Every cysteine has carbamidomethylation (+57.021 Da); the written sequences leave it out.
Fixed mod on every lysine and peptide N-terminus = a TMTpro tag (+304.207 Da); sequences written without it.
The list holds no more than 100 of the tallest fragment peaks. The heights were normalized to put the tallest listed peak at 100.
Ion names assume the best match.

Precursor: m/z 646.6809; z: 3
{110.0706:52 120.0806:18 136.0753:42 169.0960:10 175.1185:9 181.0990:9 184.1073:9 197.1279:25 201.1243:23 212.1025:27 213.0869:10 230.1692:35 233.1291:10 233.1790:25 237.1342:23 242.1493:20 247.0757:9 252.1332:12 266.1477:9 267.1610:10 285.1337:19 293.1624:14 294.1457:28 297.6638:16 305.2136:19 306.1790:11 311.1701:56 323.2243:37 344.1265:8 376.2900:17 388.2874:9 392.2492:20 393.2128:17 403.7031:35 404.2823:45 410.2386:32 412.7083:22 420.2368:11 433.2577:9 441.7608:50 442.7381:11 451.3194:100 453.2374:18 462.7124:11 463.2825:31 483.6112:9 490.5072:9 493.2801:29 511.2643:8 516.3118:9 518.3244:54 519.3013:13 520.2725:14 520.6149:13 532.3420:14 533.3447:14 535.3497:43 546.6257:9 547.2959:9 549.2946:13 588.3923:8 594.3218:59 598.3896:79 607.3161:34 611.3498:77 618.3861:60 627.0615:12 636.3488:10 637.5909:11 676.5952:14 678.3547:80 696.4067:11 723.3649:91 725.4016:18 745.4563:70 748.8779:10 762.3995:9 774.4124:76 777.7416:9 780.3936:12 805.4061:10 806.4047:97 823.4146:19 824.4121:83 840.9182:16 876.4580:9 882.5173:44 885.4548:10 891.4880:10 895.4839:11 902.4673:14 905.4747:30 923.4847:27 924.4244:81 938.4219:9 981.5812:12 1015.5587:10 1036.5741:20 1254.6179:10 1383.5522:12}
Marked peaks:
  451.3194 y(1)
  611.3498 y(2)
  306.1790 y(2)^2+
  774.4124 y(3)
  902.4673 y(4)
  1015.5587 y(5)
  392.2492 b(1)
  463.2825 b(2)
  594.3218 b(3)
  723.3649 b(4)
  824.4121 b(5)
  923.4847 b(6)
  1036.5741 b(7)
  297.6638 y(2)-NH3^2+
  806.4047 b(5)-H2O
  905.4747 b(6)-H2O
  895.4839 a(6)
  136.0753 immonium Y
  305.2136 intact tag
Sequences that fit:
1. SAMETVLQYCK - near certain, 99%
Intensity explained: 32%
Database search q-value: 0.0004
Observed mass: 1937.021 Da
Residues the ladder does not order: none

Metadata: Sample species: Homo sapiens. The sample: run type: fraction series; material: spinal cord tissue; extract: high-pH reversed-phase peptide fraction; fraction: 05. Proteins were proteolysed with trypsin. The peptide ions were fragmented by HCD; the mass spectrometer was Orbitrap Astral.